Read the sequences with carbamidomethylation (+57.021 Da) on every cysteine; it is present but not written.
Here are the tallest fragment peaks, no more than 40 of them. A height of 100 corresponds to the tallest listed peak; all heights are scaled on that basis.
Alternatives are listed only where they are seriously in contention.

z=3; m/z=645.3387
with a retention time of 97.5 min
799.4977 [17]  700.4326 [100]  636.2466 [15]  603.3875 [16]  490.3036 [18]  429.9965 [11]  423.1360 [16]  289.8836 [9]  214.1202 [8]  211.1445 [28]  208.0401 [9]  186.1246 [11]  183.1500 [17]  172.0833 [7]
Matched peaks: 183.1500 (internal PL-CO); 186.1246 (a2); 211.1445 (internal PL); 214.1202 (b2); 423.1360 (internal CDF); 490.3036 (y4); 603.3875 (y5); 636.2466 (b5); 700.4326 (y6); 799.4977 (y7)
Likeliest peptide: NVCDFLESAVVPLITTR
Match probability: 90%
Also possible: none in contention
Elemental formula: C85H140N22O27S | Monoisotopic mass: 1932.9979 Da | Error: -1.9 ppm | Matched intensity: 87% | Order taken from the database: N1-V2, C3-F5, L6-V10, I14-R17

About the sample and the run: Source organism: Madurella mycetomatis. Sample details: strain: MM55; material: mycelia; treatment: iron limitation; time: 7 days; medium: iron-deplete yeast nitrogen base with glucose and glutamine, pH 6.5; extract: SDS lysate, FASP tryptic digest. Proteins were cut into peptides with trypsin. MS/MS on Q Exactive, fragmentation by HCD.